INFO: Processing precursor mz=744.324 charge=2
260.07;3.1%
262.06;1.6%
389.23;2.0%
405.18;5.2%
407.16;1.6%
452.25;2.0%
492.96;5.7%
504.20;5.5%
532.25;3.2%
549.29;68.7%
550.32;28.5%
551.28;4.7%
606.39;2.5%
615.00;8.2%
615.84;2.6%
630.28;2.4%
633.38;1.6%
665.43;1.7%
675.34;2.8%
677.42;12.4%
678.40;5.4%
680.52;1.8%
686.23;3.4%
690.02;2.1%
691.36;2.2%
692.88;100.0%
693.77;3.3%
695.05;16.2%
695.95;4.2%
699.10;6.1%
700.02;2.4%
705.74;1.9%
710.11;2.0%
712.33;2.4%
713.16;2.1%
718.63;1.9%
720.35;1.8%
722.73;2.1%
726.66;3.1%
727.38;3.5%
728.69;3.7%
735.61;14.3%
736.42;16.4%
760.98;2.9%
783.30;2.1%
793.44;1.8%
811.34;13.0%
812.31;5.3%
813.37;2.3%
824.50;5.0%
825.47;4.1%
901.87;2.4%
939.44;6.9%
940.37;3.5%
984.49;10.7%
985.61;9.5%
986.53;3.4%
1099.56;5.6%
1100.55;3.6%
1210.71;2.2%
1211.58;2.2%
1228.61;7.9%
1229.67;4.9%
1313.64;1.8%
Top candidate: VC[Carbamidomethyl]EDC[Carbamidomethyl]FKPYNR [almost certain, 99%]
Theoretical neutral mass: 1486.6333 Da
Bond coverage: 9 of 10
Observed mass: 1486.633 Da
Explained peaks:
260.07;3.1% b2
262.06;1.6% ?
389.23;2.0% b3
405.18;5.2% ?
407.16;1.6% ?
452.25;2.0% y3
492.96;5.7% y7++
504.20;5.5% b4
532.25;3.2% y4-NH3
549.29;68.7% y4
550.32;28.5% ?
551.28;4.7% ?
606.39;2.5% ?
615.00;8.2% y9++
615.84;2.6% ?
630.28;2.4% ?
633.38;1.6% ?
665.43;1.7% ?
675.34;2.8% ?
677.42;12.4% y5
678.40;5.4% y5 isotope
680.52;1.8% ?
686.23;3.4% ?
690.02;2.1% ?
691.36;2.2% ?
692.88;100.0% ?
693.77;3.3% ?
695.05;16.2% y10++
695.95;4.2% ?
699.10;6.1% ?
700.02;2.4% ?
705.74;1.9% ?
710.11;2.0% ?
712.33;2.4% ?
713.16;2.1% ?
718.63;1.9% ?
720.35;1.8% ?
722.73;2.1% ?
726.66;3.1% ?
727.38;3.5% ?
728.69;3.7% ?
735.61;14.3% precursor-H2O++
736.42;16.4% ?
760.98;2.9% ?
783.30;2.1% a6
793.44;1.8% ?
811.34;13.0% b6
812.31;5.3% b6 isotope
813.37;2.3% ?
824.50;5.0% y6
825.47;4.1% ?
901.87;2.4% ?
939.44;6.9% b7
940.37;3.5% b7 isotope
984.49;10.7% y7
985.61;9.5% ?
986.53;3.4% ?
1099.56;5.6% y8
1100.55;3.6% y8 isotope
1210.71;2.2% ?
1211.58;2.2% ?
1228.61;7.9% y9
1229.67;4.9% y9 isotope
1313.64;1.8% b10

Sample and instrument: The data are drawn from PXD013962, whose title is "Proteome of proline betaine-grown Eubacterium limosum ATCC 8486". Organism of origin: Eubacterium limosum. Sample conditions: strain: ATCC 8486; material: cells; medium: defined medium with 50 mM proline betaine; treatment: growth substrate proline betaine. Digested with trypsin. Recorded on Orbitrap Fusion. The fragment scans are low resolution (about ±0.5 m/z).